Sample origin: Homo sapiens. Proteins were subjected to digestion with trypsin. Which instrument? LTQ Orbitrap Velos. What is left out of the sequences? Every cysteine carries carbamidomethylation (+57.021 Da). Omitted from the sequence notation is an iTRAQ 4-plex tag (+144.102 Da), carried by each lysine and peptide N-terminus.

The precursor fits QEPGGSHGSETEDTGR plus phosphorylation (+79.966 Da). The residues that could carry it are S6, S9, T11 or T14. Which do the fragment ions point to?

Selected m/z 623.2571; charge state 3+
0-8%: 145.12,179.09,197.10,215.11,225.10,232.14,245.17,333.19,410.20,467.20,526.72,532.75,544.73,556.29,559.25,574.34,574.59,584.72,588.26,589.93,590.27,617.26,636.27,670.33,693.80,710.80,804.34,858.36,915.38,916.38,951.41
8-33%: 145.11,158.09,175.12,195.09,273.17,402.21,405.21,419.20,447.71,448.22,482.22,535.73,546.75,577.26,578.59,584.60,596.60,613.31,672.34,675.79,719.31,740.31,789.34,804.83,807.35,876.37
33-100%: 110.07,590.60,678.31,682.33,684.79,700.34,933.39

Localization to S9 is in line with y6+ at 678.31 and y7+ at 807.35; localization to T11 is not. There is a fit between b7++ at 419.20, b8++ at 447.71 and b6+ at 700.34 and S9, and none between b7++ at 419.20, b8++ at 447.71 and b6+ at 700.34 and S6. With the modification on S9 there is a fit to y4+ at 448.22, y5+ at 577.26 and y6+ at 678.31; with it on T14 there is not. The site of modification is S9; the peptide is QEPGGSHGS(ph)ETEDTGR.

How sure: 99%
Peak annotations: 175.12 [y1+] | 232.14 [y2+] | 333.19 [y3+] | 448.22 [y4+] | 577.26 [y5+] | 678.31 [y6+] | 807.35 [y7+] | 584.72 [y10++] | 273.17 [b1+] | 402.21 [b2+] | 613.31 [b5+] | 700.34 [b6+] | 419.20 [b7++] | 447.71 [b8++] | 158.09 [y1-NH3+] | 215.11 [y2-NH3+] | 559.25 [y5-H2O+] | 789.34 [y7-H2O+] | 876.37 [y8-H3PO4+] | 933.39 [y9-H3PO4+] | 467.20 [y9-H3PO4++] | 535.73 [y10-H3PO4++] | 636.27 [y13-H3PO4++] | 684.79 [y14-H3PO4++] | 682.33 [b6-H2O+] | 410.20 [b7-H2O++] | 546.75 [b10-H3PO4++] | 719.31 [b13-H3PO4++] | 245.17 [a1+] | 672.34 [a6+] | 590.60 [precursor-H3PO4+++] | 617.26 [precursor-H2O+++] | 195.09 [internal HG] | 197.10 [internal SH-CO] | 225.10 [internal SH] | 110.07 [Imm-H] | 145.11 [cleaved tag]